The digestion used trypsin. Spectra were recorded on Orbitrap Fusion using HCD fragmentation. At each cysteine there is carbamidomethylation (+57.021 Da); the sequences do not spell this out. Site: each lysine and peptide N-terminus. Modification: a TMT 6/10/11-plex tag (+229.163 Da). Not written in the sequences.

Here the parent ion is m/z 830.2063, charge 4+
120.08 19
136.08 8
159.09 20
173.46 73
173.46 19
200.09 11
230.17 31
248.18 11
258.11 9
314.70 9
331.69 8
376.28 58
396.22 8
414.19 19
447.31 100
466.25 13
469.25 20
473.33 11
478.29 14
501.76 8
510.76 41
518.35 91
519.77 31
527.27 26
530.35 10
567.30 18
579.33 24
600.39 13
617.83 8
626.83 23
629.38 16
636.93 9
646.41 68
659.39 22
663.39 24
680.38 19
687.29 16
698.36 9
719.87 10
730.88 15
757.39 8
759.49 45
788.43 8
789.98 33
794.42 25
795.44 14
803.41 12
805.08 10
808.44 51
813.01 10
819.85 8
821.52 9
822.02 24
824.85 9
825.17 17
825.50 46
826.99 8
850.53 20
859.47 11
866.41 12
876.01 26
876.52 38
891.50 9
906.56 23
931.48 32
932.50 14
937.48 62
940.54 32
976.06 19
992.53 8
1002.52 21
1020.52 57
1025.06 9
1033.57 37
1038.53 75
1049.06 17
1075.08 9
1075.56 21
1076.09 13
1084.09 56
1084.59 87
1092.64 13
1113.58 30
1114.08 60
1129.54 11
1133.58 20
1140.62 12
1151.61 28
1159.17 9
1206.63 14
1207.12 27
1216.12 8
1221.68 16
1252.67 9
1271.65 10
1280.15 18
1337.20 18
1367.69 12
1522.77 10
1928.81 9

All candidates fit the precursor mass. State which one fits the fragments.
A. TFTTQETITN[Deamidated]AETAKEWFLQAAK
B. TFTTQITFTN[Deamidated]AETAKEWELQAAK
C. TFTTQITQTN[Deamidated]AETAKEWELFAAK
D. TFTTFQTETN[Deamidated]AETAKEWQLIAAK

Answer: A (TFTTQETITN[Deamidated]AETAKEWFLQAAK).

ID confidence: 99%
Assignments: 120.08: imm F; 159.09: imm W; 230.17: whole tag; 258.11: int QE; 376.28: y1; 447.31: y2; 478.29: b2; 518.35: y3; 530.35: int TAK; 579.33: b3; 629.38: y4-NH3; 646.41: y4; 659.39: int ETAK; 680.38: b4; 759.49: y5; 789.98: y9++; 808.44: b5; 825.50: y10++; 876.01: y11++; 876.52: y11++ M+1; 906.56: y6; 937.48: b6; 940.54: y12++; 976.06: y13++; 1020.52: b7-H2O; 1025.06: y14-NH3++; 1033.57: y14++; 1038.53: b7; 1049.06: b15++; 1075.08: y15-H2O++; 1084.09: y15++; 1084.59: y15++ M+1; 1092.64: y7; 1113.58: b16++; 1114.08: b16++ M+1; 1151.61: b8; 1206.63: b17++; 1207.12: b17++ M+1; 1221.68: y8; 1252.67: b9; 1271.65: b18-NH3++; 1280.15: b18++; 1367.69: b10